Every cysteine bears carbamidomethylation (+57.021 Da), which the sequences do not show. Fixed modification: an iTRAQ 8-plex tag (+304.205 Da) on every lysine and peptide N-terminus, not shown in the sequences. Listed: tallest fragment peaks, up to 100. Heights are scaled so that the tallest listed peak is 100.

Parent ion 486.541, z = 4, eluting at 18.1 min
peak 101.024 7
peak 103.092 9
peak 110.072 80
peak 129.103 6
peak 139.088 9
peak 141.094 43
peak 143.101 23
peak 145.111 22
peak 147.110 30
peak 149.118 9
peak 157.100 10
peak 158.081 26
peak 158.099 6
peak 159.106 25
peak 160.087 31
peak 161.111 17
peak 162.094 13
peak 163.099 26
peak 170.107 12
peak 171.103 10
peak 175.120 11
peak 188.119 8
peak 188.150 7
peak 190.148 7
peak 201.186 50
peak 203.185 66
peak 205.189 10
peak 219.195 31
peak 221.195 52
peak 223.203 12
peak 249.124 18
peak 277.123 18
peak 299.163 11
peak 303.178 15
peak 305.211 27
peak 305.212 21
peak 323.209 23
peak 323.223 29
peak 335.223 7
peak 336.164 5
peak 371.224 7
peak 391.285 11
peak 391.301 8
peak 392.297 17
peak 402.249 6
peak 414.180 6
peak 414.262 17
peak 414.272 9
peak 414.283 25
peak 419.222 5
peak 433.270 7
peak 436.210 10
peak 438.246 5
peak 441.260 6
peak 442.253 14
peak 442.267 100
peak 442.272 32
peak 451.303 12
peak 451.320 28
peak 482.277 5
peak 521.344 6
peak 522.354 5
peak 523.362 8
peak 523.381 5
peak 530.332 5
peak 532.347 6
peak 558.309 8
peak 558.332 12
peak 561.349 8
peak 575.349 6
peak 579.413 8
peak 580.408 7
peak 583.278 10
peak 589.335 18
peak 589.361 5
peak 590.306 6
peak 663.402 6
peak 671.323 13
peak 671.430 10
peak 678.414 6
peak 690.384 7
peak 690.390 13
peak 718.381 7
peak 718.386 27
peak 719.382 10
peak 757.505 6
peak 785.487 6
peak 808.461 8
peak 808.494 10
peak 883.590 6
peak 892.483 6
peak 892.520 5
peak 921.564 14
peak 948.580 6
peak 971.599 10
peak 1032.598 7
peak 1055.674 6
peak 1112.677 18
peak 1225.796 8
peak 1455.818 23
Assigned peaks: y1 +K = 451.320, y4 +GDK = 1055.674, y5 +G = 1112.677, y6 +L = 1225.796, b1 +H = 442.272, b2 +F = 589.335, b3 +E = 718.381, a1 = 414.272, a2 = 561.349, a3 = 690.390, precursor-NH3++++ = 482.277, immonium H = 110.072, tag ion = 305.212
Interpretation: HFELGGDKK
Match confidence: confident
Mods: only the fixed ones
Molecular formula: C67[13C]21H143N22[15N]3O23
Theoretical neutral mass: 1942.1404 Da
Matched intensity: 17%
Cleavages seen: 6 of 8
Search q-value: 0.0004
Observed mass: 1942.135 Da
Order not fixed by the main ion series: G6-K8

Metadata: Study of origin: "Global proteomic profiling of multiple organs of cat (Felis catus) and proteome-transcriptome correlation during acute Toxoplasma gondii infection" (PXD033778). The sample derives from Felis catus. Conditions of this sample: time: 7 days post-infection. Proteins were proteolysed with trypsin. Instrument: TripleTOF 5600.